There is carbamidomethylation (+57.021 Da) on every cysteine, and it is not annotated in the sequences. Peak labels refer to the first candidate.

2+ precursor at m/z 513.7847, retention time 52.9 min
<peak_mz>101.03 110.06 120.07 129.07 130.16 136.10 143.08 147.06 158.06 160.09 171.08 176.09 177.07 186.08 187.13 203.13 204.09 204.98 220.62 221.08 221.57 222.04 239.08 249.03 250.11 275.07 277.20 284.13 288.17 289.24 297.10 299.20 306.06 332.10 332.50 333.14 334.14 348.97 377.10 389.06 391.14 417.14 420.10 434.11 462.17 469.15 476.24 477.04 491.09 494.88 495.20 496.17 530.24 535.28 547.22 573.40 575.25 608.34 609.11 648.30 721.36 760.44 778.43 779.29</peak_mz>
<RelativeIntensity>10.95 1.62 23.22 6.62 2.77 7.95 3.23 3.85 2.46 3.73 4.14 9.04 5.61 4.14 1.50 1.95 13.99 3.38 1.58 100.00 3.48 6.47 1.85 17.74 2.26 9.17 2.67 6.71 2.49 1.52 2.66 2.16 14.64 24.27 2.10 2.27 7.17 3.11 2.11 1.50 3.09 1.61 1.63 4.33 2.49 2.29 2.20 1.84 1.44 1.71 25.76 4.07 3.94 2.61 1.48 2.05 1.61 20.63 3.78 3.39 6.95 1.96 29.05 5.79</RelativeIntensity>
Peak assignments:
y1	147.06
y2	204.09
y3	275.07
y4	332.10
y5	495.20
y6	608.34
y7	721.36
y8	778.43
b2	249.03
b3	306.06
y1-18	129.07
y2-18	186.08
b3-18	288.17
a2	221.08
a4	391.14
imm F	120.07
imm Y	136.10
y5 M+1	496.17
y8 M+1	779.29
Suggested sequence: TFGILYGAGK
Confidence: 0.99
Modified residues: none; Formula: C49H75N11O13; Calculated monoisotopic mass: 1025.5546 Da; Mass error: +0.3 ppm; Cleavages seen: 8 of 9; Precursor neutral mass: 1025.555 Da; Order taken from the database: T1-F2

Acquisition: Proteins were digested with trypsin. Peptides were fragmented with HCD. Fragments were measured at unit resolution, so match them within 0.5 m/z.